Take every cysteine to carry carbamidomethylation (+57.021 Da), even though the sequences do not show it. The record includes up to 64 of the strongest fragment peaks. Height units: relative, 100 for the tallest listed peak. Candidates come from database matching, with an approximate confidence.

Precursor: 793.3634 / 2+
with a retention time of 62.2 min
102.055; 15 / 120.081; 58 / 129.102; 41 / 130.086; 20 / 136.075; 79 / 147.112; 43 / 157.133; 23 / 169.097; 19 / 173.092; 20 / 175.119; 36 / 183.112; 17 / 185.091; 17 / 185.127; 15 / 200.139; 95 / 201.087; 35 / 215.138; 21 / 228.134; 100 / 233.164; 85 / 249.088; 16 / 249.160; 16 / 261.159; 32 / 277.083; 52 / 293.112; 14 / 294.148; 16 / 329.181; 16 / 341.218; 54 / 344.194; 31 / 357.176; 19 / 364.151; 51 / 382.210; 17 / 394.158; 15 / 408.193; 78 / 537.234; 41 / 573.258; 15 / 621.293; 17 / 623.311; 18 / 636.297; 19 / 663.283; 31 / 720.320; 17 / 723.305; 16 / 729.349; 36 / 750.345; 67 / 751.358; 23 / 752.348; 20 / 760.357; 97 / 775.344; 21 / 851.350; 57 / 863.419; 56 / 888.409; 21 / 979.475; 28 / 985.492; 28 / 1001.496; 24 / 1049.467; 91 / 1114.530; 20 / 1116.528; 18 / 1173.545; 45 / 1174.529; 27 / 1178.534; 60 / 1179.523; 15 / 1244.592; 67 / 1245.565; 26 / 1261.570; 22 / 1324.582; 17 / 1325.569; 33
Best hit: FLM(+15.99)EGEINVENM(+15.99)K, 99%
Modified residues: oxidation on M3 and oxidation on M12 | Explained intensity: 37% | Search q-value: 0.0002 | Stretches of unproven order: F1-L2, G5-E6, V9-E10
Fragment ions:
102.055; 15 = immonium E / 120.081; 58 = immonium F / 129.102; 41 = y_1-H2O+ / 130.086; 20 = y_1-NH3+ / 136.075; 79 = ? / 147.112; 43 = y_1+ / 157.133; 23 = ? / 169.097; 19 = ? / 173.092; 20 = ? / 175.119; 36 = ? / 183.112; 17 = ? / 185.091; 17 = ? / 185.127; 15 = ? / 200.139; 95 = ? / 201.087; 35 = ? / 215.138; 21 = ? / 228.134; 100 = ? / 233.164; 85 = a_2+ / 249.088; 16 = ? / 249.160; 16 = ? / 261.159; 32 = b_2+ / 277.083; 52 = ? / 293.112; 14 = ? / 294.148; 16 = y_2+ / 329.181; 16 = ? / 341.218; 54 = ? / 344.194; 31 = y_3-CH4SO+ / 357.176; 19 = internal EIN / 364.151; 51 = ? / 382.210; 17 = ? / 394.158; 15 = ? / 408.193; 78 = b_3+ / 537.234; 41 = b_4+ / 573.258; 15 = ? / 621.293; 17 = ? / 623.311; 18 = ? / 636.297; 19 = y_5+ / 663.283; 31 = y_11++ / 720.320; 17 = ? / 723.305; 16 = b_6+ / 729.349; 36 = ? / 750.345; 67 = y_6+ / 751.358; 23 = ? / 752.348; 20 = ? / 760.357; 97 = ? / 775.344; 21 = ? / 851.350; 57 = ? / 863.419; 56 = y_7+ / 888.409; 21 = ? / 979.475; 28 = ? / 985.492; 28 = y_9-CH4SO+ / 1001.496; 24 = ? / 1049.467; 91 = ? / 1114.530; 20 = y_10-CH4SO+ / 1116.528; 18 = ? / 1173.545; 45 = ? / 1174.529; 27 = ? / 1178.534; 60 = b_10+ / 1179.523; 15 = ? / 1244.592; 67 = ? / 1245.565; 26 = ? / 1261.570; 22 = y_11-CH4SO+ / 1324.582; 17 = ? / 1325.569; 33 = y_11+

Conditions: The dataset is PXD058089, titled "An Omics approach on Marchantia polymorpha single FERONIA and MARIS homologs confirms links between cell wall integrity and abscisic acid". The sample was obtained from Marchantia polymorpha. Experimental condition: run type: fraction series; material: thallus with rhizoids; pooled conditions: Tak-1, Tak-2, Mpfer-1, Mpmri-1; extract: strong cation exchange fractionation; fraction: SCX fraction 5. The proteins had been digested by trypsin. MS instrument: Q Exactive Plus | fragmentation: HCD.